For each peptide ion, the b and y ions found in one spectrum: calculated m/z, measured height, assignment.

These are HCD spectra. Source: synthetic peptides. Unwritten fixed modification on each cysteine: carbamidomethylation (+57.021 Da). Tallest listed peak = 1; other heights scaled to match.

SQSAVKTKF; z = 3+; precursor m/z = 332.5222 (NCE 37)
mz: 166.09, int: 1.000 <y1>
mz: 216.10, int: 0.378 <b2>
mz: 294.18, int: 0.841 <y2>
mz: 303.13, int: 0.072 <b3>
mz: 311.70, int: 0.125 <y5^2>
mz: 347.22, int: 0.070 <y6^2>
mz: 395.23, int: 0.528 <y3>
mz: 523.32, int: 0.738 <y4>
mz: 622.39, int: 0.191 <y5>

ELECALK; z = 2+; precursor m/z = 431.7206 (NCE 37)
mz: 147.11, int: 1.000 <y1>
mz: 260.20, int: 0.340 <y2>
mz: 331.23, int: 0.306 <y3>
mz: 491.26, int: 0.251 <y4>
mz: 620.31, int: 0.255 <y5>

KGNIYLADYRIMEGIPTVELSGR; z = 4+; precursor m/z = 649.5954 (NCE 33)
mz: 175.12, int: 0.217 <y1>
mz: 186.12, int: 0.033 <b2>
mz: 232.14, int: 0.090 <y2>
mz: 300.17, int: 0.061 <b3>
mz: 319.17, int: 0.273 <y3>
mz: 330.69, int: 0.026 <y6^2>
mz: 413.25, int: 0.105 <b4>
mz: 429.74, int: 0.856 <y8^2>
mz: 432.26, int: 0.451 <y4>
mz: 561.30, int: 0.724 <y5>
mz: 576.31, int: 0.112 <b5>
mz: 597.82, int: 0.074 <b10^2>
mz: 636.33, int: 0.029 <y17^3>
mz: 654.36, int: 0.044 <b11^2>
mz: 660.37, int: 0.605 <y6>
mz: 689.40, int: 0.088 <b6>
mz: 719.88, int: 0.125 <b12^2>
mz: 760.44, int: 0.054 <b7>
mz: 761.42, int: 0.525 <y7>
mz: 784.40, int: 0.118 <b13^2>
mz: 804.09, int: 0.024 <y21^3>
mz: 812.91, int: 1.000 <b14^2>
mz: 823.09, int: 0.041 <y22^3>
mz: 858.47, int: 0.477 <y8>
mz: 869.45, int: 0.593 <b15^2>
mz: 875.46, int: 0.166 <b8>
mz: 968.50, int: 0.067 <b17^2>

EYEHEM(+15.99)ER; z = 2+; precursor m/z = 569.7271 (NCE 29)
mz: 175.12, int: 0.521 <y1>
mz: 293.11, int: 0.269 <b2>
mz: 359.15, int: 1.000 <y5^2>
mz: 423.67, int: 0.562 <y6^2>
mz: 451.20, int: 0.214 <y3>
mz: 505.21, int: 0.279 <y7^2>
mz: 580.24, int: 0.625 <y4>
mz: 717.30, int: 0.770 <y5>
mz: 846.34, int: 0.519 <y6>